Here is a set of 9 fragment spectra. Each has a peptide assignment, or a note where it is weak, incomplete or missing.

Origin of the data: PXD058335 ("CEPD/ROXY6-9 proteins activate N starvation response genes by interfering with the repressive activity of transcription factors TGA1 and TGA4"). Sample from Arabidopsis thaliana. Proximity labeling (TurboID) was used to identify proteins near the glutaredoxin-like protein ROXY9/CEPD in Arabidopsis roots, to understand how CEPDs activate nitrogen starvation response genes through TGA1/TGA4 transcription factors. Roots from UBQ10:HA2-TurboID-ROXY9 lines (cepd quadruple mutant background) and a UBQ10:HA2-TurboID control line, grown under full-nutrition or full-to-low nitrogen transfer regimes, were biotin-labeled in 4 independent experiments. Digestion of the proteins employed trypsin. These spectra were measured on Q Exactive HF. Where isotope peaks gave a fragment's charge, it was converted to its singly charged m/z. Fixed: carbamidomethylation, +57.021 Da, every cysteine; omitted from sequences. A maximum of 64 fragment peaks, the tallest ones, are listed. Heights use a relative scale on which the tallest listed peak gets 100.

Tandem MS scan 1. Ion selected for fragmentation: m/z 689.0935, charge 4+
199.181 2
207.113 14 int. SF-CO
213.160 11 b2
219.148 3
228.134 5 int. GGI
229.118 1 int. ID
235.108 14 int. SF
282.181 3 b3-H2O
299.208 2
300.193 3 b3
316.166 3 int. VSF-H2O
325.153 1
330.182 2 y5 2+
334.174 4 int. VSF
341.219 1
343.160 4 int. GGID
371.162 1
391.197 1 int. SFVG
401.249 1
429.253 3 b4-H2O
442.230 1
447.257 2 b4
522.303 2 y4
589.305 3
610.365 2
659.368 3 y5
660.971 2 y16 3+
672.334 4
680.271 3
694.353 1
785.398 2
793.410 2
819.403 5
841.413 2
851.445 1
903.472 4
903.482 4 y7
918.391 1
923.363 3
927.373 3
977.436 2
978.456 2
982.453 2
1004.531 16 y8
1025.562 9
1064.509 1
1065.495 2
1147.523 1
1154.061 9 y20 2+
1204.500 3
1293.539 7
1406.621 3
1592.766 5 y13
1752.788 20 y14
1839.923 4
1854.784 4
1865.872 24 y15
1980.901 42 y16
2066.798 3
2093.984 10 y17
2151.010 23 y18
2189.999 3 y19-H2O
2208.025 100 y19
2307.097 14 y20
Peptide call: IVSFVGGIDLCD[-18.0106]GRYDTPFHSLFR [30%] / IVSFVGGLDLCD[-18.0106]GRYDTPFHSLFR [30%] / IVSFVGGIDLCDGRYD[-18.0106]TPFHSLFR [30%]

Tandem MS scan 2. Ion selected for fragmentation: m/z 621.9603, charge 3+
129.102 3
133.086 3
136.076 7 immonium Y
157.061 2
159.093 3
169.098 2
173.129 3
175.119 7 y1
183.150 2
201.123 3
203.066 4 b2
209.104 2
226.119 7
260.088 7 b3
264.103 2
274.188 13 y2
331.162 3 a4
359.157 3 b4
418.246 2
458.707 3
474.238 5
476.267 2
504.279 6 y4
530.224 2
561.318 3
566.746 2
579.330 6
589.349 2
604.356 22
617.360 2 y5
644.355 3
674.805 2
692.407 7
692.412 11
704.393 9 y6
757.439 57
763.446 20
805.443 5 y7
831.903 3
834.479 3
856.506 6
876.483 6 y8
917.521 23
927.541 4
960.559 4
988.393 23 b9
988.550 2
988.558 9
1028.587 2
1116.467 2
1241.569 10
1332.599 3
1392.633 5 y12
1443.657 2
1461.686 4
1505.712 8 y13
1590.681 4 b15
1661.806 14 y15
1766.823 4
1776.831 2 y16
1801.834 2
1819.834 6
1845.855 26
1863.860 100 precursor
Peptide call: SDGVISIYDATSLTEVR plus a calcium ion in place of two protons (+37.947 Da), site not determined [90%]

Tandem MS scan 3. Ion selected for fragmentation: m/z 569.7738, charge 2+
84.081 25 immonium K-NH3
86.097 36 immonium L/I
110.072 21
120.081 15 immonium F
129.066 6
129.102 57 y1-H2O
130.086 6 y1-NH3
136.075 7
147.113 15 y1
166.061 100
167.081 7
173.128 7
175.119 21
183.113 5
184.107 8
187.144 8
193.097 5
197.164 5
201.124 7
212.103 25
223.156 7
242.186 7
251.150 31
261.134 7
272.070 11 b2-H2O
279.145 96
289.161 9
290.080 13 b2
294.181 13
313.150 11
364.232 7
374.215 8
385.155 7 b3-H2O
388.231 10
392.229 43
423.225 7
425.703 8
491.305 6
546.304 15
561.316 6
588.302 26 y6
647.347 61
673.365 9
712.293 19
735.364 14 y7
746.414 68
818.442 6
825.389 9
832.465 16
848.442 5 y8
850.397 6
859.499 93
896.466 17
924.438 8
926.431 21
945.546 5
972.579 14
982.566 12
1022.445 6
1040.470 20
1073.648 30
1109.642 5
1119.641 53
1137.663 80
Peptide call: ECIFPAESGK isolated at M+1 [75%]

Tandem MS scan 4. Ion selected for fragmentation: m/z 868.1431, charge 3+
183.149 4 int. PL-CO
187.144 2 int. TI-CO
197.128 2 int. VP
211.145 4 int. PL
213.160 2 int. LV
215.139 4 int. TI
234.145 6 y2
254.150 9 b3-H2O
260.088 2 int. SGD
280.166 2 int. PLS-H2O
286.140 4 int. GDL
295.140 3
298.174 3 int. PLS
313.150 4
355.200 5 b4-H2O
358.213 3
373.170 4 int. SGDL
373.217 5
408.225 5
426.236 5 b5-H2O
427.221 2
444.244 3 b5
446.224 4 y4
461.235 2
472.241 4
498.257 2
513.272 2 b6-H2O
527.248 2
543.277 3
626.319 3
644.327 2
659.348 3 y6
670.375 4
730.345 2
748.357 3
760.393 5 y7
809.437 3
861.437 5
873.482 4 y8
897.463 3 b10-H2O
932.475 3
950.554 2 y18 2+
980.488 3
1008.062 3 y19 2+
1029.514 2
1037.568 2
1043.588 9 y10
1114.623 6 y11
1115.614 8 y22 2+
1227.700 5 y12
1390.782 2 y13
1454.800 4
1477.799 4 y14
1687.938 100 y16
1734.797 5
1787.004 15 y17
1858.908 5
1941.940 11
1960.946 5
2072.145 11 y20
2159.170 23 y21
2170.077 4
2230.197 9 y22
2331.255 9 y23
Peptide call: GTITASGDLVPLSYIAGLLTGRPN[+0.9840]SK [95%]

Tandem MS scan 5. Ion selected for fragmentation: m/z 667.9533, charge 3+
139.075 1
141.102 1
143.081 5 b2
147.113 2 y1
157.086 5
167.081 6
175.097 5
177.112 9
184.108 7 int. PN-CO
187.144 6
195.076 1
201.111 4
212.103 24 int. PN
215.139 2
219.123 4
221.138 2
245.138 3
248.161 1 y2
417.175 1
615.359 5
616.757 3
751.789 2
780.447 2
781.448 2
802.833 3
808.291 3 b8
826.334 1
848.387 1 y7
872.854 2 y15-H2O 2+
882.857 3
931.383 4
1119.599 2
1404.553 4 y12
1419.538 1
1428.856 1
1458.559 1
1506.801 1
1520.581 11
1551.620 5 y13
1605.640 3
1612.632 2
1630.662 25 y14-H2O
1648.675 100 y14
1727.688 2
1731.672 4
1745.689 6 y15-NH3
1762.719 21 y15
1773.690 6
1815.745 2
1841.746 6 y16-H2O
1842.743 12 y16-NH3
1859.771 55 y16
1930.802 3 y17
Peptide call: AAPNPFGDAFQGPEMWTK with a calcium ion in place of two protons (+37.947 Da); the site is not settled [90%]

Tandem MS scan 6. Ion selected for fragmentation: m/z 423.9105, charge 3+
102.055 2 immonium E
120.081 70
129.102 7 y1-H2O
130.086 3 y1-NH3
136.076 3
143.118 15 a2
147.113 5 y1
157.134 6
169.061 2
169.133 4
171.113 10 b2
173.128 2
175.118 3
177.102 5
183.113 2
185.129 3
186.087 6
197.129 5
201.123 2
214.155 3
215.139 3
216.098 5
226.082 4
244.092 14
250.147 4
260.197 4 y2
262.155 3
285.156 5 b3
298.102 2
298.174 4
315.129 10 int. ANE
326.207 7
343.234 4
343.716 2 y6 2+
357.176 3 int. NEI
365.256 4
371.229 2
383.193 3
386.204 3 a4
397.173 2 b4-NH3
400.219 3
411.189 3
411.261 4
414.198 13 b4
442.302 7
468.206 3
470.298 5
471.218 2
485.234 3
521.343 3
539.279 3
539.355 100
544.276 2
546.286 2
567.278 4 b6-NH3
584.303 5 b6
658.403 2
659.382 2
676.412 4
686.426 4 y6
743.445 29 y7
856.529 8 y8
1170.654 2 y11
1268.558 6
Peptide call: VANEIGVPVMIK [75%]

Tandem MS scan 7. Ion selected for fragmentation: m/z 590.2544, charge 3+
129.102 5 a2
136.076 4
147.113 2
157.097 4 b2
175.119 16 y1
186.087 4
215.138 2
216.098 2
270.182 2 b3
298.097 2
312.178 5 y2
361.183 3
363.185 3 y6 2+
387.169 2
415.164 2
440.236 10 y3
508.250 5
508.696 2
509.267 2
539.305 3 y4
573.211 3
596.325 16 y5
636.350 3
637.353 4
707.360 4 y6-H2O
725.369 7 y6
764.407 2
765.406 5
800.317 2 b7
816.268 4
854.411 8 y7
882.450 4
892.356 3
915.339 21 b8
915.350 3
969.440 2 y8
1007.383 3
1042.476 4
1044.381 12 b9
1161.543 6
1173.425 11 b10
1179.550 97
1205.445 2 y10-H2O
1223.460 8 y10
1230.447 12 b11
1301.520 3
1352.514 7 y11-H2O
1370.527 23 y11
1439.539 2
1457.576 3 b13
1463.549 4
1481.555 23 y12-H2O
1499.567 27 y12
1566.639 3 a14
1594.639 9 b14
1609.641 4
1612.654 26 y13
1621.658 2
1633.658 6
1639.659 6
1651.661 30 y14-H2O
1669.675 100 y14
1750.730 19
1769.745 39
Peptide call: VGIEFSEDEEGVQHR with a calcium ion in place of two protons (+37.947 Da) (unlocalised) [90%]

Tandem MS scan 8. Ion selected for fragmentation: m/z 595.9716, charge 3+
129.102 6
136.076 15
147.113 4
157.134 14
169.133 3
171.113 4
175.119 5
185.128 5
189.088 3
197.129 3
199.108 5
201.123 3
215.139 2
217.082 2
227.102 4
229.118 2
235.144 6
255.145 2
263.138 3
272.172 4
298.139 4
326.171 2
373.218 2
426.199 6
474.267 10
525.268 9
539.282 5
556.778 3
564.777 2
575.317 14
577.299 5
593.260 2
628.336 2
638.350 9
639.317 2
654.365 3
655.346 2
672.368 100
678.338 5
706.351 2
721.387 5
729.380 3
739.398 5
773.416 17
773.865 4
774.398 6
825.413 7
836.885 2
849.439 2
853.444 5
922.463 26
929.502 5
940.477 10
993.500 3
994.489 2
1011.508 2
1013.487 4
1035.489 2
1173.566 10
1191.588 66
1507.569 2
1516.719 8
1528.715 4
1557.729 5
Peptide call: not identified

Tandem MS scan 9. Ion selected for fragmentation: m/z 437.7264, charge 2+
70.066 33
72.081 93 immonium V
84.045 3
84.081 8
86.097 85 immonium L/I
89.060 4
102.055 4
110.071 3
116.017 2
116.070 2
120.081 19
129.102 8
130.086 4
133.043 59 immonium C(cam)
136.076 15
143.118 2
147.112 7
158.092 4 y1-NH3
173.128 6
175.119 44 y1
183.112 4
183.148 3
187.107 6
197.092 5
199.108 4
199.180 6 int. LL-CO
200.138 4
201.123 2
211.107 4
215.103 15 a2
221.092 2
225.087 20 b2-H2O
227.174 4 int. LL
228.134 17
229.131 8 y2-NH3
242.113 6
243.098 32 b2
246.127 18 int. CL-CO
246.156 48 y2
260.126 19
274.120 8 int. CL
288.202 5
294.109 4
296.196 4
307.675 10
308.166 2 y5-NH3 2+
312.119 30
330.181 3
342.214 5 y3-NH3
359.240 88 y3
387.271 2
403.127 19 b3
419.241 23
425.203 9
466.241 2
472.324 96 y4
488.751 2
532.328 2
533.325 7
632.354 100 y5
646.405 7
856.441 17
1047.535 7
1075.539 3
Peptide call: [+27.9949]-DVCLLAR [85%]